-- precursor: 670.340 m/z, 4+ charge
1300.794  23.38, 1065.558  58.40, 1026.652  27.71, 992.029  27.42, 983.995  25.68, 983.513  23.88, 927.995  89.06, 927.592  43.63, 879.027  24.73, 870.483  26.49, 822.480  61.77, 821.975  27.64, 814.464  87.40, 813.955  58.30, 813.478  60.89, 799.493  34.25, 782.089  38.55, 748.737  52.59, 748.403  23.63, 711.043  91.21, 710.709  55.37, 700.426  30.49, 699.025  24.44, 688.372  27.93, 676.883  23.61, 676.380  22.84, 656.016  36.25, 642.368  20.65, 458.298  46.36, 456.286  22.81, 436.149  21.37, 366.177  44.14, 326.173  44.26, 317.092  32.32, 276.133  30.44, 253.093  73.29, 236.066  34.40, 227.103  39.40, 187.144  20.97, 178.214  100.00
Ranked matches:
1) SSC[Carbamidomethyl]TLFQDIFQHLDKAVEQKQR, good
Mods: carbamidomethylation on C3
Elemental formula: C116H184N34O37S
Bonds covered: 9 of 21
Observed mass: 2677.331 Da
Fragment annotation: 688.37 (y5), 676.38 (y11++), 813.96 (y13++), 870.48 (y14++), 928.00 (y15++), 992.03 (y16++), 1065.56 (y17++), 710.71 (y17+++), 748.40 (y18+++), 782.09 (y19+++), 436.15 (b4), 983.51 (y16-NH3++), 317.09 (b3-H2O), 366.18 (internal HLD), 676.88 (y11++ iso1), 711.04 (y17+++ iso1), 748.74 (y18+++ iso1), 814.46 (y13++ iso1)

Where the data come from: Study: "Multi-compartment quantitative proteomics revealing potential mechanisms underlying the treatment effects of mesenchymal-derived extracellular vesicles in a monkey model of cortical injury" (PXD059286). The material is from Macaca mulatta. Sample conditions: material: depleted plasma; health: cortical injury of primary motor cortex; time: 14 days after injury (before second infusion). Proteolytic enzyme: trypsin. Instrument and fragmentation method: Orbitrap Fusion Lumos, HCD.